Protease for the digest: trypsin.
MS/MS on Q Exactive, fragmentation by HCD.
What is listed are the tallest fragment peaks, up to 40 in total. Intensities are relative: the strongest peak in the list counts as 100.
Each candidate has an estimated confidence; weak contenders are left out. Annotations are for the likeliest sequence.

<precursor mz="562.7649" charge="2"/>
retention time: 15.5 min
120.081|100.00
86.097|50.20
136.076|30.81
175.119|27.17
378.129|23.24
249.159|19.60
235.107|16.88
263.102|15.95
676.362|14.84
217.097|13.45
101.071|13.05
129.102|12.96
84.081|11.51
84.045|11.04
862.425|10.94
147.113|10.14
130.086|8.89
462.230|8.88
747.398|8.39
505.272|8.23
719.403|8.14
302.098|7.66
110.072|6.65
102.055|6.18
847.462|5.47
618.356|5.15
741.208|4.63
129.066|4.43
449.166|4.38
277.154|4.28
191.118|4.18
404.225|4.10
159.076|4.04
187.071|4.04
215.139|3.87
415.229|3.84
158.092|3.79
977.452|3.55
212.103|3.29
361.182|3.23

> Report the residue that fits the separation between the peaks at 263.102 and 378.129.
Peak-to-peak difference 115.027; matches aspartate (D), residue mass 115.027.

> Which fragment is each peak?
175.119: y1
361.182: y3
462.230: y4
676.362: y6
747.398: y7
862.425: y8
977.452: y9
263.102: b2
378.129: b3
449.166: b4
158.092: y1-NH3
235.107: a2
159.076: int. DA-CO
187.071: int. DA
215.139: int. LT
302.098: int. DDA
86.097: immonium L/I
120.081: immonium F

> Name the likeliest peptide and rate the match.
FDDALTTADR
Confidence in the match: high, 99%